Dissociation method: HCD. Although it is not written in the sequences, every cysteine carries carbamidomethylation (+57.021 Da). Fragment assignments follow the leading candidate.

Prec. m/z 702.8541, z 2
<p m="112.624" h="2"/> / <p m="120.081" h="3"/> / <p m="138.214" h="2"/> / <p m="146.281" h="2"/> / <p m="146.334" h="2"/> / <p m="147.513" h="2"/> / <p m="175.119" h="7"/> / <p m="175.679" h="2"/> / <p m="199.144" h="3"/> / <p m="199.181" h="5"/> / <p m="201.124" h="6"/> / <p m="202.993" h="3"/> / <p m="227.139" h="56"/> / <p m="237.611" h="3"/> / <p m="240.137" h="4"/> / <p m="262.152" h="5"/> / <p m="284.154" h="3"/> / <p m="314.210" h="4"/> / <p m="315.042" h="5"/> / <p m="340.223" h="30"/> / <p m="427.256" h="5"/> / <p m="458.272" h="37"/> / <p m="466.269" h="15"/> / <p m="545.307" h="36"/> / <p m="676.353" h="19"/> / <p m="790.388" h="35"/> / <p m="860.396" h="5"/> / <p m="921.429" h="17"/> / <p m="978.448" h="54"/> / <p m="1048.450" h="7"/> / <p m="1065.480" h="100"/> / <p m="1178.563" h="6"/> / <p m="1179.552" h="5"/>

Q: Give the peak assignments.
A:
  175.119 y1
  262.152 y2
  458.272 y4
  545.307 y5
  676.353 y6
  790.388 y7
  921.429 y8
  978.448 y9
  1065.480 y10
  1178.563 y11
  227.139 b2
  340.223 b3
  427.256 b4
  860.396 b8
  1048.450 y10-NH3
  466.269 b5-H2O
  199.144 a2
  201.124 int(IS)
  314.210 int(IIS)

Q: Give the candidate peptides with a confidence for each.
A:
* (+42.01)-AIISGMNMSPVSR [0.99]

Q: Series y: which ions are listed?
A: y1, y2, y4, y5, y6, y7, y8, y9, y10 and y11.

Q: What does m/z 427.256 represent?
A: The m/z 427.256 peak is b4, meaning the first 4 residues (AIIS), charge 1+.

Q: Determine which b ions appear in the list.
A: b2, b3, b4 and b8.